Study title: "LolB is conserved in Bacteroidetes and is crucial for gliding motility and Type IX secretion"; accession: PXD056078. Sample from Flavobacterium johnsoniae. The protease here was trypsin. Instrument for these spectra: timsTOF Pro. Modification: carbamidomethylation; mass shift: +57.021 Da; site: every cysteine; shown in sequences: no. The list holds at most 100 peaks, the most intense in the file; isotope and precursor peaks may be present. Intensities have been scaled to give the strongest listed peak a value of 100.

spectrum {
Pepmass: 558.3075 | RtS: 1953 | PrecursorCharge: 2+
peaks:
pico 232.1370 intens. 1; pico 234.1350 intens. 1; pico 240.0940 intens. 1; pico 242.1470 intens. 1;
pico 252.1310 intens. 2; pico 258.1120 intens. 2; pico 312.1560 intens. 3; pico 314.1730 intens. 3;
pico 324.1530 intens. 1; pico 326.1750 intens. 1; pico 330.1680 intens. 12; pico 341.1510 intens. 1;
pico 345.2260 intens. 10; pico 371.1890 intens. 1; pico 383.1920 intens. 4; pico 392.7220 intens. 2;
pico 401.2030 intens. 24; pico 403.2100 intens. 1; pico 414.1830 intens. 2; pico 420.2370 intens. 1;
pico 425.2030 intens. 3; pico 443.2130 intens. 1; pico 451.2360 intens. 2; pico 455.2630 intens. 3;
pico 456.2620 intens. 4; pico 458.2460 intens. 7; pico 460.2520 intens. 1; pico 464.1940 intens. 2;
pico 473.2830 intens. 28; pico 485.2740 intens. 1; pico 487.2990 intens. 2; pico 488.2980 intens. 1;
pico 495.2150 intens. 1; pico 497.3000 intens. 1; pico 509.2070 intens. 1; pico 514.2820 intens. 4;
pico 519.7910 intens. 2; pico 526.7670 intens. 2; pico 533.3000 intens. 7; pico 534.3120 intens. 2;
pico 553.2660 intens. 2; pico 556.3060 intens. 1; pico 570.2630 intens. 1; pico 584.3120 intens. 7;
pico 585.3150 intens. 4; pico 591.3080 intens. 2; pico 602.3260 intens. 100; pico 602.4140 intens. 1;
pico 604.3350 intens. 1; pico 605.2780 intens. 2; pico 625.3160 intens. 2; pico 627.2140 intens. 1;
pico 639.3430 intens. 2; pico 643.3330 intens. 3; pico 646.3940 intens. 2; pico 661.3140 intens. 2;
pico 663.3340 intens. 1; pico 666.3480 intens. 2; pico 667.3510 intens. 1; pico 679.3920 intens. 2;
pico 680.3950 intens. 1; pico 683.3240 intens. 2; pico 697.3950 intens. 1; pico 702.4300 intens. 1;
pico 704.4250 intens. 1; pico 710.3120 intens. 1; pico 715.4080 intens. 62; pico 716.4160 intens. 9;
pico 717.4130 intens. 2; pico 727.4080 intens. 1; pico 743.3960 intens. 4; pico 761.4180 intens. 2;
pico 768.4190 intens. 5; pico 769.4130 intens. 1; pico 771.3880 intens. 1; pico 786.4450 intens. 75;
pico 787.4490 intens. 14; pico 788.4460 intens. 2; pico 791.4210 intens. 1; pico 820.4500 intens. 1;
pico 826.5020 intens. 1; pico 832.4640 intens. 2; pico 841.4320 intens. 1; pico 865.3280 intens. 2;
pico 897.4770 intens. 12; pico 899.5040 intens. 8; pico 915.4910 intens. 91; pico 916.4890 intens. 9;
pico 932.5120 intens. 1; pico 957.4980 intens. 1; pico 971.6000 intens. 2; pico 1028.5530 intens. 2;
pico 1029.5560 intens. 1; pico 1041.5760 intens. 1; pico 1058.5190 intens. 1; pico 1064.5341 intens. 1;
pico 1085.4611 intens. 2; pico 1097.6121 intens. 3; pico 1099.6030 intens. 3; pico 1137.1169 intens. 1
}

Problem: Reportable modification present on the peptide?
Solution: No, there is none to report.

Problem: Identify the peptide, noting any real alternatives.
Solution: SLEAIEQIGR (confidence 99%)

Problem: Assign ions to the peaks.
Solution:
232.1370 y2
312.1560 b3-H2O
314.1730 LEA internal
330.1680 b3
345.2260 y3
383.1920 b4-H2O
401.2030 b4
443.2130 EAIE internal
456.2620 y4-NH3
458.2460 y8²⁺
473.2830 y4
514.2820 b5
584.3120 y5-H2O
585.3150 y5-H2O M+1
602.3260 y5
625.3160 b6-H2O
643.3330 b6
697.3950 y6-H2O
715.4080 y6
716.4160 y6 M+1
717.4130 y6 M+2
743.3960 a7
769.4130 y7-NH3
771.3880 b7
786.4450 y7
787.4490 y7 M+1
788.4460 y7 M+2
897.4770 y8-H2O
915.4910 y8
916.4890 y8 M+1
1028.5530 y9
1029.5560 y9 M+1

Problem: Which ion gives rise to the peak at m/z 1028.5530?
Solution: The ion observed at m/z 1028.5530 is y9. It represents the last 9 residues (LEAIEQIGR), charge 1+.

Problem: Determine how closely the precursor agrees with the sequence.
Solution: The error is +2.0 ppm, given a calculated m/z of 558.3064.

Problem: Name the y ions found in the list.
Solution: y2, y3, y4, y5, y6, y7, y8 and y9.

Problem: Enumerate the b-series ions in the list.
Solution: b3, b4, b5, b6 and b7.